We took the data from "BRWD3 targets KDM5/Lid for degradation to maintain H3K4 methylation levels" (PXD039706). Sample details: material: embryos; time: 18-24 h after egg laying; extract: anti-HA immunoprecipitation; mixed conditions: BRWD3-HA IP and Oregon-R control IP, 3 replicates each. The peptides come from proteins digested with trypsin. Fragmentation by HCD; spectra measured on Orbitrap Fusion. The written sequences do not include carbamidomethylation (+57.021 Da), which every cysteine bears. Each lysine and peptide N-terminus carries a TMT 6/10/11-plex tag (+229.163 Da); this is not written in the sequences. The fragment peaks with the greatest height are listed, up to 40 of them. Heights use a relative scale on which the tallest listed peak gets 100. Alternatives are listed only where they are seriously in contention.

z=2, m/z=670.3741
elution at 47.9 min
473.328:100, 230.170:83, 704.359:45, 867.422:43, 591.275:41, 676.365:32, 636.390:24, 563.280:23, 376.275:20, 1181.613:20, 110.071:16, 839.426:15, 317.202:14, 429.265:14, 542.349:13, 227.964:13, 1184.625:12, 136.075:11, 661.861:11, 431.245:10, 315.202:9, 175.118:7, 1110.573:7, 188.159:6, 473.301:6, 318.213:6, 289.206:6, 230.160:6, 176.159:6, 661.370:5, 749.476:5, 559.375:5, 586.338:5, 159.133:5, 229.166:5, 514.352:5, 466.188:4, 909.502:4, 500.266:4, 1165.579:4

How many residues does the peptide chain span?
Length: 7 residues.

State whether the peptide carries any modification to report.
No modifications to list.

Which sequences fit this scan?
SNCIYPK [99%]

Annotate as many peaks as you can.
imm. Y at 136.075 | whole tag at 230.170 | a1 at 289.206 | b1 at 317.202 | y1 at 376.275 | b2 at 431.245 | y2 at 473.328 | a3 at 563.280 | b3 at 591.275 | y3 at 636.390 | parent-18(2+) at 661.370 | parent-17(2+) at 661.861 | a4 at 676.365 | b4 at 704.359 | y4 at 749.476 | a5 at 839.426 | b5 at 867.422 | y5 at 909.502

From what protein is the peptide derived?
Ribosomal RNA processing protein 1 homolog (Nnp-1, Q9VJZ7), residues 632 to 638.

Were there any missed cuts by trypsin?
No.

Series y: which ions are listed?
y1, y2, y3, y4 and y5.

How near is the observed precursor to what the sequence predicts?
m/z calculated: 670.3759. Resulting error: -2.6 ppm.